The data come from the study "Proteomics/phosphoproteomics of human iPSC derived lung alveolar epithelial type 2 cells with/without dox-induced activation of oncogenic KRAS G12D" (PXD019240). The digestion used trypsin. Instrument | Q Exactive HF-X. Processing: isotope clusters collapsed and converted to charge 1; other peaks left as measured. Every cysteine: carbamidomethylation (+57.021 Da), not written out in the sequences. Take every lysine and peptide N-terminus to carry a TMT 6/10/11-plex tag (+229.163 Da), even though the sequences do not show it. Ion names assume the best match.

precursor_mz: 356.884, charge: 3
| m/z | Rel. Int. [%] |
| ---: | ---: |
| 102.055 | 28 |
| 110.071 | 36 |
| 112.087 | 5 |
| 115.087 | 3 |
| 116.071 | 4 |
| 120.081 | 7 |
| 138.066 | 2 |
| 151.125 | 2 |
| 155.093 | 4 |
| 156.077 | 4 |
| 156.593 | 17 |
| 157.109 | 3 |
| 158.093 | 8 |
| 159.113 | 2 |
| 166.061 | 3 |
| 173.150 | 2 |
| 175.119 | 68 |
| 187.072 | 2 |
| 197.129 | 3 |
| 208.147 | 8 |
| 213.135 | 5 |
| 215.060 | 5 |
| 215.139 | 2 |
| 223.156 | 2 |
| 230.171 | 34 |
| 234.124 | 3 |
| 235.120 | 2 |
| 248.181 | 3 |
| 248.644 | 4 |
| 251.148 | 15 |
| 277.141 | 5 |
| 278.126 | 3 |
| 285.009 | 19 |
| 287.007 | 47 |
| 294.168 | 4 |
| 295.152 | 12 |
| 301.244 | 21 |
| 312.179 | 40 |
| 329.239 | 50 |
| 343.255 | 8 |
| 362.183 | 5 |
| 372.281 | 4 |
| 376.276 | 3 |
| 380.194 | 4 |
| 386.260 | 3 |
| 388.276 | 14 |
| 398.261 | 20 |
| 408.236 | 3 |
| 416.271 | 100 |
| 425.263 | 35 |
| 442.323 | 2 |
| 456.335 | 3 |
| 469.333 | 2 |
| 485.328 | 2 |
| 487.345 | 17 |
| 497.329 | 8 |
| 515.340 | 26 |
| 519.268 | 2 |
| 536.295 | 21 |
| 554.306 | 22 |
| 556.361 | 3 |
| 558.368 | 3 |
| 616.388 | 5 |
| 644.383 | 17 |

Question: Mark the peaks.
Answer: 102.06 imm(E), 110.07 imm(H), 112.09 imm(R-NH3), 156.59 y2++, 157.11 y1-H2O, 158.09 y1-NH3, 175.12 y1, 213.14 y3++, 230.17 tag ion, 294.17 y2-H2O, 295.15 y2-NH3, 301.24 a1, 312.18 y2, 329.24 b1, 362.18 int ELH-H2O, 380.19 int ELH, 388.28 a2, 398.26 b2-H2O, 408.24 y3-NH3, 416.27 b2, 425.26 y3, 487.35 a3, 497.33 b3-H2O, 515.34 b3, 536.30 y4-H2O, 554.31 y4, 616.39 a4, 644.38 b4

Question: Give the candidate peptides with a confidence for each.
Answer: {"VSVELHR": "99%"}

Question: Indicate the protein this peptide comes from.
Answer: Cadherin EGF LAG seven-pass G-type receptor 1 (CELSR1, Q9NYQ6), residues 2888 to 2894.

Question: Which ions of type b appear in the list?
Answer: b1, b2, b3 and b4.

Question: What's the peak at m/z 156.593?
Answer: m/z 156.593 is labelled y2++, which refers to the last 2 residues (HR), charge 2+.